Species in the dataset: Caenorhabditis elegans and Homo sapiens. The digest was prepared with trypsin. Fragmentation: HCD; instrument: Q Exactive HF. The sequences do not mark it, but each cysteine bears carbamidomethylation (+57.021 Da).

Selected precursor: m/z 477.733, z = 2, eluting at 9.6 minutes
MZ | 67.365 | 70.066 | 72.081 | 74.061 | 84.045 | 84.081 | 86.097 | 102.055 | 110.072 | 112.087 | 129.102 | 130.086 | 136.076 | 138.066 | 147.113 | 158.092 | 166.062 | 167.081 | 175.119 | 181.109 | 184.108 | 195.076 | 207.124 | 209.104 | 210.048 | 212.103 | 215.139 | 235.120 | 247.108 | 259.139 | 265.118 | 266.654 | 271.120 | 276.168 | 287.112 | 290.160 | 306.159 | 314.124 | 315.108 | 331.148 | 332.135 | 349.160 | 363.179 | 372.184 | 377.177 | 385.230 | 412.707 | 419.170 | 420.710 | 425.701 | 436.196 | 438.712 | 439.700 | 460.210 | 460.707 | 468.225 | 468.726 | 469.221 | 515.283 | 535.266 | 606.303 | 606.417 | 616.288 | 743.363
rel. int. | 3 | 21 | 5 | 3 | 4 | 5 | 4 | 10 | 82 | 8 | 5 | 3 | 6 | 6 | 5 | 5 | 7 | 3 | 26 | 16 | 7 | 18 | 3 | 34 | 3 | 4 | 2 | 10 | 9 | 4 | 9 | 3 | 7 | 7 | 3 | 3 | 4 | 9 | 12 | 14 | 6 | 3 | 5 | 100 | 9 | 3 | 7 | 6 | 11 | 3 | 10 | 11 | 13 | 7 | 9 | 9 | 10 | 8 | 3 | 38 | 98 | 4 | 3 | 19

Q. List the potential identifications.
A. NPHAVCTR [very high, 99%]

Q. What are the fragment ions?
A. 372.18 = y(6)^2, 606.30 = y(5), 110.07 = Imm-H, 535.27 = y(4), 209.10 = internal-HA, 175.12 = y(1), 70.07 = Imm-P, 743.36 = y(6), 195.08 = b(2)-17, 181.11 = internal-HA-28, 331.15 = b(3)-18, 420.71 = y(7)^2, 235.12 = internal-PH, 436.20 = y(3), 468.73 = precursor-18^2, 469.22 = precursor-17^2, 112.09 = Imm-R-17, 184.11 = a(2), 276.17 = y(2), 332.14 = b(3)-17, 419.17 = y(3)-17, 363.18 = y(6)-18^2, 158.09 = y(1)-17, 72.08 = Imm-V, 212.10 = b(2), 306.16 = internal-PHA, 259.14 = y(2)-17, 74.06 = Imm-T, 349.16 = b(3), 207.12 = internal-PH-28

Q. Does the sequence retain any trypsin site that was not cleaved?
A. Count: 0.